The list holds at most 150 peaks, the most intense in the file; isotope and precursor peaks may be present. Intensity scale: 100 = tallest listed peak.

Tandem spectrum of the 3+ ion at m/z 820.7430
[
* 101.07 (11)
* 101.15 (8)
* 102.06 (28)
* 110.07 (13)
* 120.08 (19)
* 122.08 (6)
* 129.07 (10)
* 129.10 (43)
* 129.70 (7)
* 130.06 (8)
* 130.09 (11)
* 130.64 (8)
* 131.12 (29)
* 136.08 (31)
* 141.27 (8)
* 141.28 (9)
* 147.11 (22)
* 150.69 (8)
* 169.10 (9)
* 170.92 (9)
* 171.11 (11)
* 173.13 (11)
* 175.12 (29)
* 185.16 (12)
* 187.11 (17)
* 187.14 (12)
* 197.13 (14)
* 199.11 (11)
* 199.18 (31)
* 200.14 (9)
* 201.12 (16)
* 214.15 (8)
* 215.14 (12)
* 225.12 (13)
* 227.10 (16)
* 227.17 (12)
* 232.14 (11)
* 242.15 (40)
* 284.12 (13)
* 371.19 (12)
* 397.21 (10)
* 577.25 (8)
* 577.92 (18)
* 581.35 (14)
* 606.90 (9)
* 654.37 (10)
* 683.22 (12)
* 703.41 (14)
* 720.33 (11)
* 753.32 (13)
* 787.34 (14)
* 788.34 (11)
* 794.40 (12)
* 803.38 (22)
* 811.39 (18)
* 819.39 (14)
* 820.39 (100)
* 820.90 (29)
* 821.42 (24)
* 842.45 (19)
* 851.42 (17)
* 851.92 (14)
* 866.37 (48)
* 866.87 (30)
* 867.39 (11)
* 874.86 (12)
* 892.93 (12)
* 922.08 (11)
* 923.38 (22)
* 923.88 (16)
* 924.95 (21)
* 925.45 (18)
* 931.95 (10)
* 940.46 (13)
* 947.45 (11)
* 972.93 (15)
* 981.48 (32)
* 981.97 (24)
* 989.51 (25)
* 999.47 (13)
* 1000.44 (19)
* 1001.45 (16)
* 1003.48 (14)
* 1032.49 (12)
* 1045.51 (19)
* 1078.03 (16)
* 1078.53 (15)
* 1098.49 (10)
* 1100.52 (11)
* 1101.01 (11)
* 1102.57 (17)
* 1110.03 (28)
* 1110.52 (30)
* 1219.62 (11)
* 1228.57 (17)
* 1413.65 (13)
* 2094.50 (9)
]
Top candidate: LQEQLM(ox)NEQEVLFGSRPSPNK
Confidence in the match: 99%
PTMs: oxidation on M6 | Chemical formula: C105H170N30O36S | Precursor error: -1.7 ppm | Share of listed intensity explained: 32% | Observed mass: 2459.207 Da
Explained peaks:
101.07: immonium Q
102.06: immonium E
120.08: immonium F
129.10: y1-H2O
130.09: y1-NH3
147.11: y1
214.15: a2
225.12: b2-NH3
242.15: b2
371.19: b3
794.40: y14²⁺
842.45: y8
851.42: y15²⁺
851.92: y15²⁺+i
924.95: y16²⁺
925.45: y16²⁺+i
981.48: y17²⁺
981.97: y17²⁺+i
989.51: y9
999.47: b17-H2O²⁺
1045.51: y18²⁺
1078.03: y19-CH4SO²⁺
1078.53: y19-CH4SO²⁺+i
1100.52: b19²⁺
1101.01: b19²⁺+i
1102.57: y10
1110.03: y19²⁺

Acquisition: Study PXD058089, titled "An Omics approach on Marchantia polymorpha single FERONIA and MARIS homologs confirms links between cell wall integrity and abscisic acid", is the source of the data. Species sampled: Marchantia polymorpha. Sample conditions: run type: fraction series; material: thallus with rhizoids; pooled conditions: Tak-1, Tak-2, Mpfer-1, Mpmri-1; extract: strong cation exchange fractionation; fraction: SCX fraction 7. Cleaved with trypsin. Fragment spectra were generated by HCD and measured on Q Exactive Plus.